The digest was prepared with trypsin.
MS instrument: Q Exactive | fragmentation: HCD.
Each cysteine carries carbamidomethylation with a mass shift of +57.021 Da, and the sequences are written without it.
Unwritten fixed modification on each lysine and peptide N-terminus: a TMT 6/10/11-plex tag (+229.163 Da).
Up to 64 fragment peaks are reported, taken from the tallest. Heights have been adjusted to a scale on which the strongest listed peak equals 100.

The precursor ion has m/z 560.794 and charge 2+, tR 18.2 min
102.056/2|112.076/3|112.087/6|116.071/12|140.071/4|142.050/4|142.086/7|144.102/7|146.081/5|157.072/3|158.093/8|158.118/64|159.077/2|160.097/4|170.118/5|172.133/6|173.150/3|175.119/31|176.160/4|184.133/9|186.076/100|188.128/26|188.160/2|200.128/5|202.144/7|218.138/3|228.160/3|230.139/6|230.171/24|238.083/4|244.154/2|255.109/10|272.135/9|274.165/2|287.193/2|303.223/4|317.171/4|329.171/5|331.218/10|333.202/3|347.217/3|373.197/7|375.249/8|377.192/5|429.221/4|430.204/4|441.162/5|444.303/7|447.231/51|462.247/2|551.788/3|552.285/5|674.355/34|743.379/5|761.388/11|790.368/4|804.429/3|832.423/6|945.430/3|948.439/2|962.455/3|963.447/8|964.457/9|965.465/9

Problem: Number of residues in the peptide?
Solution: 8 residues long.

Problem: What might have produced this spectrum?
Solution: TLDDSANR
Match probability: 99%

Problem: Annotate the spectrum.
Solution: 112.087 is immonium R-NH3 | 158.093 is y1-NH3 | 175.119 is y1 | 230.171 is tag ion | 272.135 is y2-NH3 | 303.223 is a1 | 331.218 is b1 | 429.221 is y4-H2O | 430.204 is y4-NH3 | 444.303 is b2 | 447.231 is y4 | 551.788 is p-H2O++ | 552.285 is p-NH3++ | 674.355 is b4 | 743.379 is b5-H2O | 761.388 is b5 | 790.368 is y7 | 804.429 is a6 | 832.423 is b6

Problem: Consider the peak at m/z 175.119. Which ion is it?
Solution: Ion y1 is the peak at m/z 175.119: the last residue (R), charge 1+.